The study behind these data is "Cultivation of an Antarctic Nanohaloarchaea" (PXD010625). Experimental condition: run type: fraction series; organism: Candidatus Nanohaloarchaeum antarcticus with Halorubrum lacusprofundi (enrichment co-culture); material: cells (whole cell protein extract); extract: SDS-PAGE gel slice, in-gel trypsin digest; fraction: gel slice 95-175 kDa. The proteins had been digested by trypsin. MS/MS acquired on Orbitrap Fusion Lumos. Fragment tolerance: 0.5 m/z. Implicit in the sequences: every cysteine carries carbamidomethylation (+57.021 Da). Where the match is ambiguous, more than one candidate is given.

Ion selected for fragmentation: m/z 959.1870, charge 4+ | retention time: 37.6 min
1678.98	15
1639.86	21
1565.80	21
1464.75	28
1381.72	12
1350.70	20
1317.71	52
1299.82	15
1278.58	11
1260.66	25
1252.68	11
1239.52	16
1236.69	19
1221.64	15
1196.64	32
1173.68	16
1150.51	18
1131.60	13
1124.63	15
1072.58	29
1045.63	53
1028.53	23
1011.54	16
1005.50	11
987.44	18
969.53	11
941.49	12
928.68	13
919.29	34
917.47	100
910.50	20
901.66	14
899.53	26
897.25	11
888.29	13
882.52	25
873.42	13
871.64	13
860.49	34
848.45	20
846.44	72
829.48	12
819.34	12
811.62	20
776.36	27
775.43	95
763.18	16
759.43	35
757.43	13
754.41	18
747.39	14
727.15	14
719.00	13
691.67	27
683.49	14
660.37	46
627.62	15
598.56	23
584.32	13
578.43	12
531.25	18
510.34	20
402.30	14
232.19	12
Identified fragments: [(232.19, "y2"), (402.30, "y4"), (531.25, "y5"), (660.37, "y6"), (759.43, "y7"), (860.49, "y8"), (899.53, "y9-H2O"), (917.47, "y9"), (987.44, "b10-H2O"), (1005.50, "b10"), (1028.53, "y10-NH3"), (1045.63, "y10"), (1150.51, "b11-H2O"), (1173.68, "y11"), (1239.52, "b12"), (1260.66, "y12"), (1278.58, "b13-H2O or b25-H2O++"), (1317.71, "y13"), (1464.75, "y14"), (1565.80, "y15"), (1678.98, "y16")]
Ranking:
  ADLDTEDTGSYAGPDDAQYGILTFGSQQGTVEEAVGR | strong
Mods: none | Chemical formula: C162H245N43O65 | Precursor mass error: +0.0 ppm | Intensity explained: 41% | Bonds covered: 16 of 36 | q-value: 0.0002 | Observed mass: 3832.719 Da | Order taken from the database: A1-S10, Y11-A12, G13-I21, A34-V35, G36-R37